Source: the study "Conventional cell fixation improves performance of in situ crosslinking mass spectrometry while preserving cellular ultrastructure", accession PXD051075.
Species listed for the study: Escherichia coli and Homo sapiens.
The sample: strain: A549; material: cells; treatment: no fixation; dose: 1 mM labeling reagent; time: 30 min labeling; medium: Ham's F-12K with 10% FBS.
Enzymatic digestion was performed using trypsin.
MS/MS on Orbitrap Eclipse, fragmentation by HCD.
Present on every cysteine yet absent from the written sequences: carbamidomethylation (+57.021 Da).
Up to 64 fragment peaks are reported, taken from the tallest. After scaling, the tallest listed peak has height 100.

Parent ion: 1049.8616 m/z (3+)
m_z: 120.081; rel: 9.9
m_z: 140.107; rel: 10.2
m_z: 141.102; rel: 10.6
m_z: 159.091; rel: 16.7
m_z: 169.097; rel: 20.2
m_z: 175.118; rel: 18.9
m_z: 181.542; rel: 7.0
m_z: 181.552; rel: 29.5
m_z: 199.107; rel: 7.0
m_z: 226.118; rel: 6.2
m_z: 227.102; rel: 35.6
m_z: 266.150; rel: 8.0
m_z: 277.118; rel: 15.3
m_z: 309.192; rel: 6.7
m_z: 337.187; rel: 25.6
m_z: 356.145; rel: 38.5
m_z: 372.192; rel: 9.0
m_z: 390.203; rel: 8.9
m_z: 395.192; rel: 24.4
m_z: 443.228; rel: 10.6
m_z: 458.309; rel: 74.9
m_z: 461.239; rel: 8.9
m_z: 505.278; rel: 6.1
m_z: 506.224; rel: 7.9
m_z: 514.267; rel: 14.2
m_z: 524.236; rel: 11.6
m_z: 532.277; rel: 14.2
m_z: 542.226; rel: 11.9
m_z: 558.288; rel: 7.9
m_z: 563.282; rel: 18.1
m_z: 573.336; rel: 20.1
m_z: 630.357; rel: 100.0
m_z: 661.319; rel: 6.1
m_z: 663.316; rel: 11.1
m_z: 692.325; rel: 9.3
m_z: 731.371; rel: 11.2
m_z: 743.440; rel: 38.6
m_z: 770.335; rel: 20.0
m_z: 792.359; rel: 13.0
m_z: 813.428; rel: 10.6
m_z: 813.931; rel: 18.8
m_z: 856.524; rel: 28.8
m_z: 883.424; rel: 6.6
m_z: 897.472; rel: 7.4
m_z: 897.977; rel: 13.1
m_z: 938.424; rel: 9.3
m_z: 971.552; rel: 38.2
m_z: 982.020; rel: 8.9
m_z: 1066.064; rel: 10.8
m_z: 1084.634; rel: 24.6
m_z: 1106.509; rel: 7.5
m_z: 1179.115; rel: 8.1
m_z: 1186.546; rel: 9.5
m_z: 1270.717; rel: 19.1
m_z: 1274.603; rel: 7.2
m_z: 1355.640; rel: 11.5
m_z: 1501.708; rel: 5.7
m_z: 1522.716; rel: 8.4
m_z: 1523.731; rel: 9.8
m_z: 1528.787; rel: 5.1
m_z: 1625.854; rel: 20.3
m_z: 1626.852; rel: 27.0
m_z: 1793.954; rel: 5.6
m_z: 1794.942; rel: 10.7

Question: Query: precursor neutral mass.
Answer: 3146.563 Da = 3 × (m/z − 1.00728).

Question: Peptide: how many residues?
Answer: It contains 29 residues.

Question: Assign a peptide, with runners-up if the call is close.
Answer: EFLAAMEPEPAPAPAPEEWLDILGN[+0.9840]GLLR (99%)

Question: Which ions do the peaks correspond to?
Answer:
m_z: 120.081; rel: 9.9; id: Imm-F
m_z: 140.107; rel: 10.2; id: ?
m_z: 141.102; rel: 10.6; id: internal PA-CO
m_z: 159.091; rel: 16.7; id: Imm-W
m_z: 169.097; rel: 20.2; id: internal PA
m_z: 175.118; rel: 18.9; id: y1
m_z: 181.542; rel: 7.0; id: ?
m_z: 181.552; rel: 29.5; id: ?
m_z: 199.107; rel: 7.0; id: internal EP-CO
m_z: 226.118; rel: 6.2; id: ?
m_z: 227.102; rel: 35.6; id: internal EP
m_z: 266.150; rel: 8.0; id: internal PAP
m_z: 277.118; rel: 15.3; id: b2
m_z: 309.192; rel: 6.7; id: ?
m_z: 337.187; rel: 25.6; id: internal PAPA
m_z: 356.145; rel: 38.5; id: internal EPE
m_z: 372.192; rel: 9.0; id: b3-H2O
m_z: 390.203; rel: 8.9; id: b3
m_z: 395.192; rel: 24.4; id: internal PEPA
m_z: 443.228; rel: 10.6; id: b4-H2O
m_z: 458.309; rel: 74.9; id: y4
m_z: 461.239; rel: 8.9; id: b4
m_z: 505.278; rel: 6.1; id: internal PAPAPA
m_z: 506.224; rel: 7.9; id: ?
m_z: 514.267; rel: 14.2; id: b5-H2O
m_z: 524.236; rel: 11.6; id: internal PAPEE
m_z: 532.277; rel: 14.2; id: b5
m_z: 542.226; rel: 11.9; id: internal PEEW
m_z: 558.288; rel: 7.9; id: ?
m_z: 563.282; rel: 18.1; id: internal PEPAPA
m_z: 573.336; rel: 20.1; id: y5
m_z: 630.357; rel: 100.0; id: y6
m_z: 661.319; rel: 6.1; id: ?
m_z: 663.316; rel: 11.1; id: b6
m_z: 692.325; rel: 9.3; id: ?
m_z: 731.371; rel: 11.2; id: ?
m_z: 743.440; rel: 38.6; id: y7
m_z: 770.335; rel: 20.0; id: internal PEEWLD
m_z: 792.359; rel: 13.0; id: b7
m_z: 813.428; rel: 10.6; id: y14^2+
m_z: 813.931; rel: 18.8; id: y14^2+ isotope
m_z: 856.524; rel: 28.8; id: y8
m_z: 883.424; rel: 6.6; id: ?
m_z: 897.472; rel: 7.4; id: y16^2+
m_z: 897.977; rel: 13.1; id: y16^2+ isotope
m_z: 938.424; rel: 9.3; id: ?
m_z: 971.552; rel: 38.2; id: y9
m_z: 982.020; rel: 8.9; id: ?
m_z: 1066.064; rel: 10.8; id: ?
m_z: 1084.634; rel: 24.6; id: y10
m_z: 1106.509; rel: 7.5; id: ?
m_z: 1179.115; rel: 8.1; id: ?
m_z: 1186.546; rel: 9.5; id: b11
m_z: 1270.717; rel: 19.1; id: y11
m_z: 1274.603; rel: 7.2; id: ?
m_z: 1355.640; rel: 11.5; id: ?
m_z: 1501.708; rel: 5.7; id: ?
m_z: 1522.716; rel: 8.4; id: b15
m_z: 1523.731; rel: 9.8; id: b15 isotope
m_z: 1528.787; rel: 5.1; id: y13
m_z: 1625.854; rel: 20.3; id: y14
m_z: 1626.852; rel: 27.0; id: y14 isotope
m_z: 1793.954; rel: 5.6; id: y16
m_z: 1794.942; rel: 10.7; id: ?